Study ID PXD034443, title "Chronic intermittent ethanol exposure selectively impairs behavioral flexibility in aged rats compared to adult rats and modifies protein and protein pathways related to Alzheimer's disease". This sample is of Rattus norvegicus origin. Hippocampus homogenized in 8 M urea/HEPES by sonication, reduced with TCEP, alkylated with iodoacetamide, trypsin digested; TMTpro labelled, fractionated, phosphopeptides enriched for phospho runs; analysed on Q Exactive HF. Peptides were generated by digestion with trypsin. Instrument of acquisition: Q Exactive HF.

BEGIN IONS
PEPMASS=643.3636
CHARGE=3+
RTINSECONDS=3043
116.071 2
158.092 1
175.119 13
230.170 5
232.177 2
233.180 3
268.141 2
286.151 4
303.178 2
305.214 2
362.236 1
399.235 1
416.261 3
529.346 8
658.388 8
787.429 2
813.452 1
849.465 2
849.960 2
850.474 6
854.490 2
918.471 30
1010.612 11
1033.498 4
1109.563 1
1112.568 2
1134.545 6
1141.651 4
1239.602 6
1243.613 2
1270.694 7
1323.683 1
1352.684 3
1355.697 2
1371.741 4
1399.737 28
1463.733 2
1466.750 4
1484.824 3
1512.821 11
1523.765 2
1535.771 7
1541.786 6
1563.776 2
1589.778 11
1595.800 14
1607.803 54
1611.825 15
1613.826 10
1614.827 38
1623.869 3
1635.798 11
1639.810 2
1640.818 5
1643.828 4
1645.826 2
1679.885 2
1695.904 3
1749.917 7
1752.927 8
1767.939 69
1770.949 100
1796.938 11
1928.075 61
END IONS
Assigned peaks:
158.092: y1-NH3
175.119: y1
286.151: y2-NH3
303.178: y2
305.214: tag ion
362.236: b1
399.235: y3-NH3
416.261: y3
529.346: y4
658.388: y5
787.429: y6
813.452: b9²⁺
918.471: y7
1010.612: b4
1033.498: y8
1134.545: y9
1141.651: b5
1270.694: b6
1371.741: a7
1399.737: b7
1484.824: a8
1512.821: b8
1928.075: precursor
Proposed peptides:
#1 [TMTpro]-GK[TMTpro]TDMEEIIQR, probability 99%
Elemental formula: C70[13C]14H144N18[15N]4O26S
Mass error: -0.2 ppm
Intensity explained: 33%
Bonds covered: 10 of 10
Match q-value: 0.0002
Taxon: Rattus norvegicus